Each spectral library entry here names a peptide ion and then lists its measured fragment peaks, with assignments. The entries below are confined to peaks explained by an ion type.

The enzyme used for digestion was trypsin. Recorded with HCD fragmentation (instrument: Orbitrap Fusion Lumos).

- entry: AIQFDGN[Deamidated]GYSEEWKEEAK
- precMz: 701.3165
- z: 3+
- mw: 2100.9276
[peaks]
120.081[13] imm(F);129.103[14] y1-H2O;130.087[5] y1-NH3
136.076[13] imm(Y);147.113[13] y1;157.134[100] a2
185.129[27] b2;201.124[5] y2-NH3;218.151[23] y2
242.151[7] IQ internal;248.140[11] QF-CO internal;263.104[4] FD internal
276.135[5] QF internal;313.188[33] b3;347.194[6] y3
389.220[16] IQF internal;391.163[6] QFD internal;476.237[10] y4
568.269[10] y9++;604.332[9] y5;649.801[7] y10++
678.312[27] y11++;735.826[22] y12++;755.331[6] y13-H2O++
764.336[50] y13++;790.411[12] y6;812.845[6] y14-H2O++
813.345[7] y14-H2O++ 13C;821.850[42] y14++;886.377[9] y15-H2O++
895.384[58] y15++;919.455[8] y7;950.408[13] y16-H2O++
950.902[43] y16-NH3++;959.413[16] y16++;1135.529[15] y9
1355.615[5] y11
Est. probability: 99%

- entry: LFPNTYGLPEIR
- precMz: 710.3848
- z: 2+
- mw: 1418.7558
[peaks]
102.055[10] imm(E);120.081[77] imm(F);136.076[100] imm(Y)
175.119[36] y1;233.166[36] a2;261.160[11] b2
288.204[21] y2;313.152[20] PNT internal;514.300[35] y4
571.305[15] y10-H2O++;580.310[24] y10++;684.406[43] y6
847.469[28] y7;948.516[29] y8;1062.559[15] y9
1159.610[22] y10
Est. probability: 99%